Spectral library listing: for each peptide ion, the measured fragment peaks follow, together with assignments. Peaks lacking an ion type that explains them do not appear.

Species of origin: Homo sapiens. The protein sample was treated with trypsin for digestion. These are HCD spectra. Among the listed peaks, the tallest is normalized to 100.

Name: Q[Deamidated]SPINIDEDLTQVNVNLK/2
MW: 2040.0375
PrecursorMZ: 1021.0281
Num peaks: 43
129.102 10 y1-H2O+
147.113 13 y1+
183.149 59 int(PI-CO)
199.072 17 b2-H2O+
200.140 24 int(IN-CO)
211.144 25 int(PI)
214.119 11 int(VN)
217.082 10 b2+
228.135 16 int(IN)
260.197 12 y2+
286.140 11 a3+
296.124 41 b3-H2O+
325.187 100 int(PIN)
328.161 7 int(NVN)
342.177 6 int(QVN)
343.161 8 int(NID)
357.213 9 y3-NH3+
374.240 42 y3+
409.208 16 b4-H2O+
412.219 6 int(SPIN)
438.271 14 int(PINI)
441.245 8 int(QVNV)
443.224 7 int(TQVN)
473.188 7 int(IDED)
473.309 19 y4+
523.251 11 b5-H2O+
524.236 8 b5-NH3+
541.262 11 b5+
553.298 17 int(PINID)
570.324 9 y5-NH3+
587.351 57 y5+
636.335 20 b6-H2O+
686.420 30 y6+
814.478 21 y7+
915.526 30 y8+
1028.613 15 y9+
1143.636 13 y10+
1272.679 19 y11+
1370.686 8 y12-NH3+
1387.706 66 y12+
1500.791 19 y13+
1597.806 8 y14-NH3+
1614.835 28 y14+
P(correct): 99%

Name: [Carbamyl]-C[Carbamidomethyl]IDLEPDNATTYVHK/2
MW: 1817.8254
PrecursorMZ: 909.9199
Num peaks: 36
133.043 12 imm C(cam)
147.113 3 y1+
176.049 27 a1+
201.124 9 int(ID-CO)
204.044 100 b1+
213.087 4 int(PD)
229.119 8 int(ID)
237.134 3 int(VH)
243.134 4 int(LE)
266.161 10 y2-H2O+
284.172 19 y2+
317.128 19 b2+
327.130 5 int(PDN)
342.202 3 int(IDL)
358.160 4 int(DLE)
383.241 10 y3+
398.167 8 int(PDNA)
432.155 57 b3+
471.245 4 int(IDLE)
499.213 4 int(PDNAT)
545.242 5 b4+
546.303 9 y4+
573.284 3 y10++
600.264 3 int(PDNATT)
647.350 7 y5+
748.398 5 y6+
819.438 4 y7+
933.480 8 y8+
1048.511 4 y9+
1127.548 5 y10-H2O+
1145.558 46 y10+
1256.591 5 y11-H2O+
1274.599 11 y11+
1387.687 2 y12+
1388.684 4 y12+ isotope
1502.706 5 y13+
P(correct): 99%